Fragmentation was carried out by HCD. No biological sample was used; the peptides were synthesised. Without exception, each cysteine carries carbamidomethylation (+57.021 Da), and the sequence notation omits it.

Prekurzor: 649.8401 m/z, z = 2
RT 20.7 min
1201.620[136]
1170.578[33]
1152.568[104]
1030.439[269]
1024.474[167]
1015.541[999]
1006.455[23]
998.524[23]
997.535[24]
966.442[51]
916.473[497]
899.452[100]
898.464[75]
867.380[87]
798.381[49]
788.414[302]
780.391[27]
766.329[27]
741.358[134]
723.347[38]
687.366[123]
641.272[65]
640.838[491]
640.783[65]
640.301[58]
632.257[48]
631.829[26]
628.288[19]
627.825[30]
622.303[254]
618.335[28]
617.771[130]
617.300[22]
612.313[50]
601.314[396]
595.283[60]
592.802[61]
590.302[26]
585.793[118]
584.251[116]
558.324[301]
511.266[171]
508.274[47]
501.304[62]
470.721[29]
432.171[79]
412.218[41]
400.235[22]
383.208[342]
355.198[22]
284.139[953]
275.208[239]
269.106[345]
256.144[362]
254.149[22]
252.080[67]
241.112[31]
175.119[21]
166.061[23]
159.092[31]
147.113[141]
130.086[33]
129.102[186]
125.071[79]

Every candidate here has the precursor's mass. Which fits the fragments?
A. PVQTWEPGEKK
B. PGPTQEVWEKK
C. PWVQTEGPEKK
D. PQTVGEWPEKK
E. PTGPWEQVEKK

C = PWVQTEGPEKK. The matched b and y ions number 10 for A, 6 for B, 19 for C, 8 for D and 6 for E.

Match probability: 99%
Annotated peaks:
m/z 1015.54: y9
m/z 284.14: b2
m/z 916.47: y8
m/z 640.84: parent-H2O 2+
m/z 601.31: y10 2+
m/z 256.14: a2
m/z 383.21: b3
m/z 788.41: y7
m/z 558.32: y5
m/z 275.21: y2
m/z 129.10: y1-H2O
m/z 511.27: b4
m/z 1024.47: b9
m/z 147.11: y1
m/z 1201.62: y10
m/z 741.36: b6
m/z 687.37: y6
m/z 1152.57: b10
m/z 899.45: y8-NH3
m/z 898.46: y8-H2O
m/z 501.30: y4
m/z 592.80: y10-NH3 2+
m/z 595.28: b5-NH3
m/z 612.31: b5
m/z 798.38: b7
m/z 508.27: y9 2+
m/z 412.22: int. GPEK
m/z 723.35: b6-H2O
m/z 130.09: y1-NH3
m/z 159.09: immonium W
m/z 997.54: y9-H2O
m/z 1006.46: b9-H2O
m/z 355.20: int. PEK